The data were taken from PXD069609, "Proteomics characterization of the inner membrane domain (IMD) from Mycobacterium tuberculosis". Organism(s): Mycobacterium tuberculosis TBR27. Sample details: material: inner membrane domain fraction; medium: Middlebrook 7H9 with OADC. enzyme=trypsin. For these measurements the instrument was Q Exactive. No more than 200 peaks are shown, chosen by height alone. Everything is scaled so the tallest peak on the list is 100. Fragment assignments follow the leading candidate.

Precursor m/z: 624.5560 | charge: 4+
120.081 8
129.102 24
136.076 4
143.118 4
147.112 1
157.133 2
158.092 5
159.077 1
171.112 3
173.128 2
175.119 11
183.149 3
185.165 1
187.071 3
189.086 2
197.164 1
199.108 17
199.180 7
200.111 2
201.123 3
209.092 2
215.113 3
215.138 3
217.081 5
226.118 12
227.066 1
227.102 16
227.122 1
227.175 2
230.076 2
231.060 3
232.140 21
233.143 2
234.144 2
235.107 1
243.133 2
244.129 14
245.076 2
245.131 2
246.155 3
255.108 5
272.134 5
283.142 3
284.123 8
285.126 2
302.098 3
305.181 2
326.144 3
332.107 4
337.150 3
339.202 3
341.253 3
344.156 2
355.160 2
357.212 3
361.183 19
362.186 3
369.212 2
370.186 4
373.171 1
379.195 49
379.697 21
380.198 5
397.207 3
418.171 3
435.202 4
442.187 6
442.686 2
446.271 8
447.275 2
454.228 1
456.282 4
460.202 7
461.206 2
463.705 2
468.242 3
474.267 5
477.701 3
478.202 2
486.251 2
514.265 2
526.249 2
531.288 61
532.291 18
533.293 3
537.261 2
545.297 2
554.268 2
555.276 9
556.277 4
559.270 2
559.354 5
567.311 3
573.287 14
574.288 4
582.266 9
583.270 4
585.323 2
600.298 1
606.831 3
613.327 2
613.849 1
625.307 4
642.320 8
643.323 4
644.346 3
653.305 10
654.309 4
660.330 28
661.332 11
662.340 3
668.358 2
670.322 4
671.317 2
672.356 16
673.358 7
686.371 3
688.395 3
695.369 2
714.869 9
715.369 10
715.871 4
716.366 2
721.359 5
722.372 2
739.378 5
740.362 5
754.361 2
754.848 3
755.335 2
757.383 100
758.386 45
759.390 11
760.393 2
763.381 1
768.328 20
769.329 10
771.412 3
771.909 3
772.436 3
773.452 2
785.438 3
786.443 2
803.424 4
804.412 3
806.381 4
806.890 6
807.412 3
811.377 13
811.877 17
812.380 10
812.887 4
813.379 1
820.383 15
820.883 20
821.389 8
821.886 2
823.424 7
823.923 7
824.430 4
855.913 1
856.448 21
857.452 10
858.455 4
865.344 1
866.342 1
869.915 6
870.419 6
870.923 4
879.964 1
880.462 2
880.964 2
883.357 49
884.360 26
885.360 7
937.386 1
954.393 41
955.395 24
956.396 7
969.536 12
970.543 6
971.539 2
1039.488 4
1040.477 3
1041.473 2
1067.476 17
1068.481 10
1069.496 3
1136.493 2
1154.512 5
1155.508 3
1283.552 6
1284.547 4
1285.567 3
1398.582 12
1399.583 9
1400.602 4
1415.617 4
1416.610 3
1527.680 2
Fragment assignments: 175.119 -> y1 | 232.140 -> y2 | 361.183 -> y3 | 474.267 -> y4 | 531.288 -> y5 | 660.330 -> y6 | 757.383 -> y7 | 379.195 -> y7^2 | 856.448 -> y8 | 969.536 -> y9 | 606.831 -> y11^2 | 714.869 -> y13^2 | 771.412 -> y14^2 | 272.134 -> b2 | 435.202 -> b3 | 582.266 -> b4 | 653.305 -> b5 | 768.328 -> b6 | 883.357 -> b7 | 954.393 -> b8 | 477.701 -> b8^2 | 1067.476 -> b9 | 1154.512 -> b10 | 1283.552 -> b11 | 1398.582 -> b12 | 820.383 -> b14^2 | 869.915 -> b15^2 | 158.092 -> y1-NH3 | 215.113 -> y2-NH3 | 344.156 -> y3-NH3 | 514.265 -> y5-NH3 | 642.320 -> y6-H2O | 739.378 -> y7-H2O | 740.362 -> y7-NH3 | 370.186 -> y7-H2O^2 | 255.108 -> b2-NH3 | 418.171 -> b3-NH3 | 865.344 -> b7-H2O | 1136.493 -> b10-H2O | 811.377 -> b14-H2O^2 | 811.877 -> b14-NH3^2 | 554.268 -> a4 | 625.307 -> a5 | 1039.488 -> a9 | 143.118 -> internal GI-CO | 159.077 -> internal AD-CO | 171.112 -> internal GI | 173.128 -> internal LS-CO | 187.071 -> internal AD | 189.086 -> internal SE-CO | 199.108 -> internal PE-CO | 201.123 -> internal LS | 209.092 -> internal PE-H2O | 215.138 -> internal IE-CO | 217.081 -> internal SE | 227.066 -> internal ED-H2O | 227.102 -> internal PE | 231.060 -> internal DD | 243.133 -> internal IE | 244.129 -> internal DK | 245.076 -> internal ED | 284.123 -> internal PEG | 302.098 -> internal ADD | 332.107 -> internal SED | 341.253 -> internal KLV | 355.160 -> internal EDK-H2O | 357.212 -> internal DKL | 373.171 -> internal EDK | 397.207 -> internal PEGI | 456.282 -> internal DKLV | 460.202 -> internal SEDK | 486.251 -> internal EDKL | 526.249 -> internal PEGIE | 583.270 -> internal PEGIEG | 120.081 -> imm F | 136.076 -> imm Y | 200.111 -> internal PE-CO+i | 233.143 -> y2+i | 245.131 -> internal DK+i | 285.126 -> internal PEG+i | 362.186 -> y3+i | 379.697 -> y7^2+i | 380.198 -> y7^2+2i | 461.206 -> internal SEDK+i | 478.202 -> b8^2+i | 532.291 -> y5+i | 533.293 -> y5+2i | 643.323 -> y6-H2O+i | 654.309 -> b5+i | 661.332 -> y6+i | 662.340 -> y6+2i | 715.369 -> y13^2+i | 715.871 -> y13^2+2i | 716.366 -> y13^2+3i | 758.386 -> y7+i | 759.390 -> y7+2i | 760.393 -> y7+3i | 769.329 -> b6+i | 771.909 -> y14^2+i | 812.380 -> b14-NH3^2+i | 812.887 -> b14-NH3^2+2i | 813.379 -> b14-NH3^2+3i | 820.883 -> b14^2+i | 821.389 -> b14^2+2i | 821.886 -> b14^2+3i | 857.452 -> y8+i | 858.455 -> y8+2i | 866.342 -> b7-H2O+i | 870.419 -> b15^2+i | 870.923 -> b15^2+2i | 884.360 -> b7+i | 885.360 -> b7+2i | 955.395 -> b8+i | 956.396 -> b8+2i | 970.543 -> y9+i | 971.539 -> y9+2i | 1040.477 -> a9+i | 1041.473 -> a9+2i | 1068.481 -> b9+i | 1069.496 -> b9+2i | 1155.508 -> b10+i | 1284.547 -> b11+i | 1285.567 -> b11+2i | 1399.583 -> b12+i | 1400.602 -> b12+2i
Candidate: DRYFADDALSEDKLVPEGIEGR (prob. 99%)
Precursor mass error: -1.1 ppm
Matched intensity: 80%
From protein: Inosine-5'-monophosphate dehydrogenase (guaB, P9WKI7)
Taxon: Mycobacterium tuberculosis
Residues whose order the peaks leave open: D1-R2